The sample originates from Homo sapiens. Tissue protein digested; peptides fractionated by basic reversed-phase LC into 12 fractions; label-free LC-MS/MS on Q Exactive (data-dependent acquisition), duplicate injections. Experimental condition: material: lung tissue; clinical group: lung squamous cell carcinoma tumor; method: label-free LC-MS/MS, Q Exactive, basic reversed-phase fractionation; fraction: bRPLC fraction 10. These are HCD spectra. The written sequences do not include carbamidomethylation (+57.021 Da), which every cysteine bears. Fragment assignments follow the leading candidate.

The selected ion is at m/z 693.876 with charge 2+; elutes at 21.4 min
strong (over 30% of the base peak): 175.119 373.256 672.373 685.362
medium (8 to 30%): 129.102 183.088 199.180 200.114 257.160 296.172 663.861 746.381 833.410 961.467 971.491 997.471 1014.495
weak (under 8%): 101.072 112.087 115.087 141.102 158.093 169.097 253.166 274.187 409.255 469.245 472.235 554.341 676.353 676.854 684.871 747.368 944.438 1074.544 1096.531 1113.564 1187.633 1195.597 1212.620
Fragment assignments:
175.12 → y1
274.19 → y2
373.26 → y3
746.38 → y7
833.41 → y8
961.47 → y9
1074.54 → y10
1187.63 → y11
200.11 → b1
554.34 → b4
1014.50 → b9
1113.56 → b10
158.09 → y1-NH3
257.16 → y2-NH3
944.44 → y9-NH3
472.24 → y9-H2O(2+)
296.17 → b2-NH3
409.26 → b3-NH3
997.47 → b9-NH3
1096.53 → b10-NH3
1195.60 → b11-NH3
684.87 → precursor-H2O(2+)
685.36 → precursor-NH3(2+)
101.07 → imm Q
112.09 → imm R-NH3
Peptide call: [Carbamyl]-RLLQSGNSDVVR
ID confidence: 0.99
Mods: carbamylation on the N-terminus
Elemental formula: C56H99N21O20
Calculated monoisotopic mass: 1385.7375 Da
Matched intensity: 70%
Protein: Plakophilin-1 (PKP1, Q13835)
Residues: 602-613
Taxon: Homo sapiens
Precursor neutral mass: 1385.737 Da
Stretches of unproven order: G6-D9